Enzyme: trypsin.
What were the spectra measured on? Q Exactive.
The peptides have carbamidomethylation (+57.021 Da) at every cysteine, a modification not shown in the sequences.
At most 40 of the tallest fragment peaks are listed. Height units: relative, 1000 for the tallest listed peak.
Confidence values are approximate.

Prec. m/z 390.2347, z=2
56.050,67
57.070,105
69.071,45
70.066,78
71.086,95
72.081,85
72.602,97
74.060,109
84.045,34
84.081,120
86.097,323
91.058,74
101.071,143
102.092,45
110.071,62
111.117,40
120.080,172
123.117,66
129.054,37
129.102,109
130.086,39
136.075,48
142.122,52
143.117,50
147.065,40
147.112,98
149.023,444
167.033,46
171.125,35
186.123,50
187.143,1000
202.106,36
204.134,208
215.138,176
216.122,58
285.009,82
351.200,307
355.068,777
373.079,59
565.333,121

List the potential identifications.
1) TITLFGK, probability 0.98

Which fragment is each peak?
187.143  a(2)
86.097  imm(L/I)
351.200  y(3)
204.134  y(2)
215.138  b(2)
120.080  imm(F)
565.333  y(5)
84.081  imm(K-NH3)
74.060  a(1)
129.102  y(1)-H2O
147.112  y(1)
186.123  y(2)-H2O
130.086  y(1)-NH3

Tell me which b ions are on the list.
b2.